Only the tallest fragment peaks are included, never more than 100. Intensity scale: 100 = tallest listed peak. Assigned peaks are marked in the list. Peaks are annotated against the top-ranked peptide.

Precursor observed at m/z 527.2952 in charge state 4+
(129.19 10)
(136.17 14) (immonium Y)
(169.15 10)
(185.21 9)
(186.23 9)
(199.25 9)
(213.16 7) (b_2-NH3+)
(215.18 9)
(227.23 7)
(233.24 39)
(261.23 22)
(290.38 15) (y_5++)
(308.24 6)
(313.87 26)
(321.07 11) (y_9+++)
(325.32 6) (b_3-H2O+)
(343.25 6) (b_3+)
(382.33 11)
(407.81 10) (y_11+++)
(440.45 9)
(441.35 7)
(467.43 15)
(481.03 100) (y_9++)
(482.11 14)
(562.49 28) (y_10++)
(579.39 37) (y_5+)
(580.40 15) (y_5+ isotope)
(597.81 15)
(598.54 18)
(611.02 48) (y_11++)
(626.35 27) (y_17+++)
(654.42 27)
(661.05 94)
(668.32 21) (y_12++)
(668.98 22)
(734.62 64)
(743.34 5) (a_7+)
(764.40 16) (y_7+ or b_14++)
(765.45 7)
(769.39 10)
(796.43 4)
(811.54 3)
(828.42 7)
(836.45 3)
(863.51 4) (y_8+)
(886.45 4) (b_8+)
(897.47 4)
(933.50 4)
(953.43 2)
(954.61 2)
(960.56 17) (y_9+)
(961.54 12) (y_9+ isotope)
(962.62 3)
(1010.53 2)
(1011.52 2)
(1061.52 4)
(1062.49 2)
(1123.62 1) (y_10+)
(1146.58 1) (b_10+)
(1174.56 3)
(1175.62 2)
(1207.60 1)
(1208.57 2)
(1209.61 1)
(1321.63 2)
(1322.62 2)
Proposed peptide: QTIIDTVDPYPVGKPPLPR
Probability correct: 99%
Elemental formula: C97H156N24O28
Theoretical neutral mass: 2105.1521 Da
Precursor error: -0.2 ppm
Explained intensity: 44%
Bond coverage: 8 of 18
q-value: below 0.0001
Protein match: Rap guanine nucleotide exchange factor 2 (Rapgef2, A0A0A6YWG7)

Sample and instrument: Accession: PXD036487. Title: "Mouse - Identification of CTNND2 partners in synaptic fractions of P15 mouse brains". The origin of the sample is Mus musculus. The sample: strain: Swiss; material: brain synaptic membrane fraction; time: postnatal day 15. Protease: trypsin. The fragmentation method was HCD, and the measurements were made on Orbitrap Fusion. Low-resolution MS/MS; allow 0.5 m/z on fragment masses.